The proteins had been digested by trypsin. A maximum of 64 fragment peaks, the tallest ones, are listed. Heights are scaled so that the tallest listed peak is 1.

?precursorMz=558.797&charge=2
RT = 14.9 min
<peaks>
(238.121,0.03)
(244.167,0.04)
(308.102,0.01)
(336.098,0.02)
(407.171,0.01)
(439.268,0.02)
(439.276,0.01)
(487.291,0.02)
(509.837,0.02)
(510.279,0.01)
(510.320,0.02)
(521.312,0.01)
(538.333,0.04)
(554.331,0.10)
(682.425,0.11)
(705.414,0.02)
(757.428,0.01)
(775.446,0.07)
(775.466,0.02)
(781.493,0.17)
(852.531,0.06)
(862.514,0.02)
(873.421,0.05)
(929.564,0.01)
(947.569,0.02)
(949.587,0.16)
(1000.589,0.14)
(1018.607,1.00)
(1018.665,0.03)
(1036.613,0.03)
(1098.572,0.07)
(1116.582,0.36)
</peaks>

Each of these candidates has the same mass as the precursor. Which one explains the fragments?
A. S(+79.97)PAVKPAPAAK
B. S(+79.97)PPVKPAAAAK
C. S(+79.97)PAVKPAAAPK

Option C, S(+79.97)PAVKPAAAPK.

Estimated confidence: 99%
Annotated peaks: b3-H3PO4 (238.121), y2 (244.167), a3 (308.102), b3 (336.098), y6 (554.331), y7 (682.425), b9-H3PO4 (775.446), y8 (781.493), y9 (852.531), b9 (873.421), y10 (949.587), precursor (1116.582)